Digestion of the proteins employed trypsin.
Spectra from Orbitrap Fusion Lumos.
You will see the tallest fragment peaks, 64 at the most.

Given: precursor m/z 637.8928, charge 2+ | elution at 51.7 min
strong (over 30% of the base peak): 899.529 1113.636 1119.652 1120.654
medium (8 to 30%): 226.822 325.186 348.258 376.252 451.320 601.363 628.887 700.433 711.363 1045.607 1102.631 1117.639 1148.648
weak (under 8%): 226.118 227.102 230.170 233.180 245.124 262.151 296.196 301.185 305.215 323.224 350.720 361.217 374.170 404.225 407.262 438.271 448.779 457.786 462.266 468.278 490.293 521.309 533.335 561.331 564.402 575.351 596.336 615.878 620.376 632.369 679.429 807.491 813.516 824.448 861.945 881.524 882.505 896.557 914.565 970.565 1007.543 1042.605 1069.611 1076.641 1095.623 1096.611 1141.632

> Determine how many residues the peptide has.
Residues: 9.

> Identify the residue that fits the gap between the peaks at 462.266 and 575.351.
Measured gap 113.085 versus residue mass 113.084: a match to leucine or isoleucine (L/I).

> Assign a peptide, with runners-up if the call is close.
- (+304.21)-APQVITVSR	confident, 99%

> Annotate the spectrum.
* 245.12 = y2-NH3
* 262.15 = y2
* 305.22 = cleaved tag
* 325.19 = internal-PQV
* 348.26 = a1
* 361.22 = y3
* 376.25 = b1
* 438.27 = internal-PQVI
* 462.27 = y4
* 575.35 = y5
* 601.36 = b3
* 628.89 = precursor-H2O++
* 700.43 = b4
* 813.52 = b5
* 881.52 = y8-H2O
* 882.51 = y8-NH3
* 896.56 = b6-H2O
* 899.53 = y8
* 914.57 = b6

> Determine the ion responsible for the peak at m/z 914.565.
The peak at m/z 914.565 is b6: the first 6 residues (APQVIT), charge 1+.

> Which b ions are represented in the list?
b1, b3, b4, b5 and b6.